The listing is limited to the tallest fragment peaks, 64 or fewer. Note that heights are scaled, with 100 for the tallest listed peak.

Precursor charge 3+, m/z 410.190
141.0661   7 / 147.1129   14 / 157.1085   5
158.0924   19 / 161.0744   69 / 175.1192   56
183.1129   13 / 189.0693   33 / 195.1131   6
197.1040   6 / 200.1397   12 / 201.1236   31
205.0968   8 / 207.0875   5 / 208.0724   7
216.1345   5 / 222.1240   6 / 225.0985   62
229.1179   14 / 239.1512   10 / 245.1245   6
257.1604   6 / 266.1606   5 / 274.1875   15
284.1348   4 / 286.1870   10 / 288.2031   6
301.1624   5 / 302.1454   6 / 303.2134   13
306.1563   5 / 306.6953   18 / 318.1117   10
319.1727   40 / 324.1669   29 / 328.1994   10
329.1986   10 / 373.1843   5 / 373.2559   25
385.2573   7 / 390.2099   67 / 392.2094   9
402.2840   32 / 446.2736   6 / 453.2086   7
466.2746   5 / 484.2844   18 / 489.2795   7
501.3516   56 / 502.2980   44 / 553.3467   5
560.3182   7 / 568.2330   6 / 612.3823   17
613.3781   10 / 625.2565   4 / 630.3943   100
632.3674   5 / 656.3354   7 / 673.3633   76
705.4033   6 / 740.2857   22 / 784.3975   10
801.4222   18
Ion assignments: y(1) +R at 175.1192, y(3) +GS at 319.1727, y(4) +A at 390.2099, y(5) +V at 489.2795, b(2) +SH at 225.0985, b(3) +V at 324.1669, b(4) +E at 453.2086, b(5) +D at 568.2330, b(6) +G at 625.2565, b(7) +D at 740.2857, y(1)-H2O at 157.1085, y(1)-NH3 at 158.0924, y(2)-NH3 at 245.1245, y(3)-H2O at 301.1624, y(3)-NH3 at 302.1454, y(4)-NH3 at 373.1843, b(2)-H2O at 207.0875, b(3)-H2O at 306.1563, a(2) at 197.1040
Suggested sequence: SHVEDGDVAGSR
Match probability: 99%
Elemental formula: C48H77N17O21; Matched intensity: 31%; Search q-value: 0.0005; Measured neutral mass: 1227.548 Da; Stretches of unproven order: S1-H2, G10-S11

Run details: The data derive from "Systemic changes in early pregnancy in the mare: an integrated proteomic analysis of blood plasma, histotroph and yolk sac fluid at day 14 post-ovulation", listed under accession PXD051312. Biological source: Equus caballus. Plasma lysed in Na2CO3 with inhibitors, sonicated, urea/thiourea denatured, reduced (DTT), alkylated (iodoacetamide), Lys-C/trypsin digested, lipids precipitated with formic acid, desalted; processed in batches of 12; LC-MS/MS on Orbitrap (Exactive Plus / Exploris 480). The sample was digested using trypsin. Fragmentation: HCD.